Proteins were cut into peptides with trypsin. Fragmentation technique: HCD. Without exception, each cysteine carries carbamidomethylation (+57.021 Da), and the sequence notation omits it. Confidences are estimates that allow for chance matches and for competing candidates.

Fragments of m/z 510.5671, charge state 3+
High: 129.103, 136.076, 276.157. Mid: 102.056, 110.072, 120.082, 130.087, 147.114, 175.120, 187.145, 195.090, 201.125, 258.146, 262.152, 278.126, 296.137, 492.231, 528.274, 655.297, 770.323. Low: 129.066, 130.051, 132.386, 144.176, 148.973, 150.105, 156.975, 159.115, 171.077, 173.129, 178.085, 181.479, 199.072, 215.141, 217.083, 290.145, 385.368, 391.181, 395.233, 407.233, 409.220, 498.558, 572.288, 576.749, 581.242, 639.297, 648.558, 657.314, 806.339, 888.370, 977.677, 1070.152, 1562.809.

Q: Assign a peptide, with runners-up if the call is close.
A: GHTLYTSDYTN(deam)EK
Certainty: secure
Not ruled out: none

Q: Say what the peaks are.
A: 102.056 Imm-E, 110.072 Imm-H, 129.103 y1-H2O, 130.087 y1-NH3, 136.076 Imm-Y, 147.114 y1, 187.145 TL-CO internal, 195.090 b2, 199.072 TN(deam)-H2O internal, 215.141 TL internal, 217.083 TN(deam) internal, 258.146 y2-H2O, 276.157 y2, 278.126 b3-H2O, 296.137 b3, 391.181 y3, 409.220 b4, 492.231 y4, 572.288 b5, 655.297 y5, 770.323 y6

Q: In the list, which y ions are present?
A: y1, y2, y3, y4, y5 and y6.